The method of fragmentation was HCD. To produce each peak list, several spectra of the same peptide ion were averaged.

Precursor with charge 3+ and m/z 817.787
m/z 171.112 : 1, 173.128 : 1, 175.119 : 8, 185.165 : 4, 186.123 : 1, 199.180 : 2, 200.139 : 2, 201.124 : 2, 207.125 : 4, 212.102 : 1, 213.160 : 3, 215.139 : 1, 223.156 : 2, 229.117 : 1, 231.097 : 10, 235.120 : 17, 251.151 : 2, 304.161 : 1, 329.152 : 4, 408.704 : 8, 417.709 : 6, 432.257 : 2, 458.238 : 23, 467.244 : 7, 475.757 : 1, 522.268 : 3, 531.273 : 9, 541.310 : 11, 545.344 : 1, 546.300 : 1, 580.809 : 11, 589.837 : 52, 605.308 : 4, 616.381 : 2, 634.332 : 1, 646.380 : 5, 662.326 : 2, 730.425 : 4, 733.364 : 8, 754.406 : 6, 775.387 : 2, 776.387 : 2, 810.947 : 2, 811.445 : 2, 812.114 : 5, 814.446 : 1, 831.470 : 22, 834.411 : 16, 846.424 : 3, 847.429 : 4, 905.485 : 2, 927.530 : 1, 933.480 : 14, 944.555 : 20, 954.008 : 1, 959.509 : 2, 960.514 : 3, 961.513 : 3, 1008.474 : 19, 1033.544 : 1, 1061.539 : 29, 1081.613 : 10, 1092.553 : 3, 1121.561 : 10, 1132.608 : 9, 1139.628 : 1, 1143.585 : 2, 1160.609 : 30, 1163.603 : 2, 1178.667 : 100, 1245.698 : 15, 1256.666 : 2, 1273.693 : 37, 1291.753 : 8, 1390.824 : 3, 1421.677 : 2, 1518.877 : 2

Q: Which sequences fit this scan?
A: RGDYLGATVQVIPHITNAIKER
ID confidence: almost certain, 99%

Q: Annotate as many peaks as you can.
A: y10 at 1178.667 | y10^2 at 589.837 | b12 at 1273.693 | b11 at 1160.609 | b10 at 1061.539 | b9-H2O^2 at 458.238 | y7 at 831.470 | y8 at 944.555 | int PH at 235.120 | b8 at 834.411 | a12 at 1245.698 | b9 at 933.480 | b11^2 at 580.809 | y9^2 at 541.310 | y9 at 1081.613 | b10^2 at 531.273 | a11 at 1132.608 | b7 at 733.364 | y1 at 175.119 | y11 at 1291.753 | b8-H2O^2 at 408.704 | b9^2 at 467.244 | b8^2 at 417.709 | b14^2 at 754.406 | precursor-NH3^3 at 812.114 | y11^2 at 646.380 | int PH-CO at 207.125 | y6 at 730.425 | int VI-CO at 185.165 | b5 at 605.308 | b10-H2O^2 at 522.268 | y12 at 1390.824 | int VI at 213.160 | b6 at 662.326 | a9 at 905.485 | int TV at 201.124 | int HI at 251.151 | y5 at 616.381 | y3 at 432.257 | b11-NH3 at 1143.585 | b15^2 isotope at 811.445 | b12-NH3 at 1256.666 | y13 at 1518.877 | b15^2 at 810.947 | int HI-CO at 223.156 | y7-NH3 at 814.446 | y8-NH3 at 927.530 | a10 at 1033.544 | int IT at 215.139 | y4 at 545.344 | b18^2 at 954.008 | a6 at 634.332 | int TV-CO at 173.128 | y2 at 304.161 | int LG at 171.112

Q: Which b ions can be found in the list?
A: b5, b6, b7, b8, b9, b10, b11, b12, b14, b15 and b18.

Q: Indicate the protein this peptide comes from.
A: CTP synthase (pyrG, P0A7E5), residues 105 to 126.